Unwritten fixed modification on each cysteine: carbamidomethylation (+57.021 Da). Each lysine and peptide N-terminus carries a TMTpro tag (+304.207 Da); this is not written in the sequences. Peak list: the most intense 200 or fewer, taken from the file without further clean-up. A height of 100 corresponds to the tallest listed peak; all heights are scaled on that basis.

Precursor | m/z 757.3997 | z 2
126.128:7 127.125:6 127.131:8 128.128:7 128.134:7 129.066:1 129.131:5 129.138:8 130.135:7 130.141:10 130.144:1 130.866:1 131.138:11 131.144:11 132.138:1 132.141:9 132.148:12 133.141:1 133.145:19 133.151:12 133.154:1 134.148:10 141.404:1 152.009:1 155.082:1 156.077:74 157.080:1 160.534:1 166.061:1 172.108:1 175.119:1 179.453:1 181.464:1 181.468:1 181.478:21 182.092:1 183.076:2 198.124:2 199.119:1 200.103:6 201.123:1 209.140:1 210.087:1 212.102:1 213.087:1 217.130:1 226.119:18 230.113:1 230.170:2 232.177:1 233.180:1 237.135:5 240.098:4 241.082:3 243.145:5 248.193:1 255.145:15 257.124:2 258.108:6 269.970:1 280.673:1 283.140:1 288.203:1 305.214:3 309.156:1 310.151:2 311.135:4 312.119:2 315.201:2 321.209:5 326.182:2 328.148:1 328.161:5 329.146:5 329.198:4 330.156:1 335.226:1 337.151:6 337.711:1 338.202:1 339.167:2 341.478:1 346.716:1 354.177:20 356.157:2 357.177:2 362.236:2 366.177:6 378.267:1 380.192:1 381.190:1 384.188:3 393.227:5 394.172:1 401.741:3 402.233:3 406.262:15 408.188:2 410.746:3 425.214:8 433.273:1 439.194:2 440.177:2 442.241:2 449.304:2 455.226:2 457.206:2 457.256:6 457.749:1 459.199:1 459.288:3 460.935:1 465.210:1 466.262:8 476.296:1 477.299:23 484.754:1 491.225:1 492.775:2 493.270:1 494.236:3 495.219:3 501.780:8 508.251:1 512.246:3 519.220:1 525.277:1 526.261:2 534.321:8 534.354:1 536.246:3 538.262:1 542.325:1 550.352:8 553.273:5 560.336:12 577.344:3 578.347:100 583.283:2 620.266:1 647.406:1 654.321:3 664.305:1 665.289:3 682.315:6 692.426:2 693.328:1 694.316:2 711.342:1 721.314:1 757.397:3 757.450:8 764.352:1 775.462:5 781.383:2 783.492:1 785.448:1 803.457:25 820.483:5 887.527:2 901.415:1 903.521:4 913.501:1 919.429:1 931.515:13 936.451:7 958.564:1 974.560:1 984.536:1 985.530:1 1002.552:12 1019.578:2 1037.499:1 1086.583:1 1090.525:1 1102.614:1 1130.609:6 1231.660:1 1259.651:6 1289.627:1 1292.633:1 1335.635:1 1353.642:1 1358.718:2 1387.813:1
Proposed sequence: TATPQQAQEVH (confidence 0.99)
Molecular formula: C58[13C]7H105N17[15N]2O22 | Precursor mass error: -0.6 ppm | Backbone bonds with an ion: 9 of 10 | Observed mass: 1512.785 Da | Termini: one end was not made by the enzyme | Order not shown by the fragments: P4-Q5
Assigned peaks: reporter 126.128; reporter 127.125; reporter 127.131; reporter 128.128; reporter 128.134; reporter 129.131; reporter 129.138; reporter 130.135; reporter 130.141; reporter 130.144; reporter 131.138; reporter 131.144; reporter 132.138; reporter 132.141; reporter 132.148; reporter 133.141; reporter 133.145; reporter 133.151; reporter 133.154; reporter 134.148; y1 156.077; y1 isotope 157.080; QA-CO internal 172.108; PQ-CO internal 198.124; QA internal 200.103; PQ internal 226.119; QE-CO internal 230.113; y2-H2O 237.135; QE-H2O internal 240.098; y2 255.145; QQ internal 257.124; QE internal 258.108; y5-H2O 2+ 283.140; cleaved tag 305.214; AQE-H2O internal 311.135; QQA internal 328.161; AQE internal 329.146; QEV-H2O internal 339.167; PQQ internal 354.177; QEV internal 357.177; y3-H2O 366.177; a1 378.267; y3 384.188; b1 406.262; PQQA internal 425.214; a2 449.304; TPQQ internal 455.226; QAQE internal 457.206; b2-H2O 459.288; b2 477.299; y4-H2O 494.236; y4-NH3 495.219; y4 512.246; a3 550.352; PQQAQ internal 553.273; b3-H2O 560.336; b3 578.347; y5 583.283; PQQAQE internal 682.315; y6-H2O 693.328; y6-NH3 694.316; y6 711.342; precursor 2+ 757.397; a5 775.462; b5-H2O 785.448; b5 803.457; a6 903.521; b6-H2O 913.501; y8-NH3 919.429; b6 931.515; y8 936.451; a7 974.560; b7-H2O 984.536; b7-NH3 985.530; b7 1002.552; y9 1037.499; y10-H2O 1090.525; a8 1102.614; b8 1130.609; a9 1231.660; b9 1259.651; b10 1358.718

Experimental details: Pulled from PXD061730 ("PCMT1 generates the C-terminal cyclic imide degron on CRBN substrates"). The study's record names Homo sapiens and Mus musculus. Conditions of this sample: run type: fraction series; material: hippocampus; tmt channels: wild type and Crbn knockout mice (4 each); fraction: 10. Enzyme: trypsin. The fragmentation method was HCD, and the measurements were made on Orbitrap Eclipse.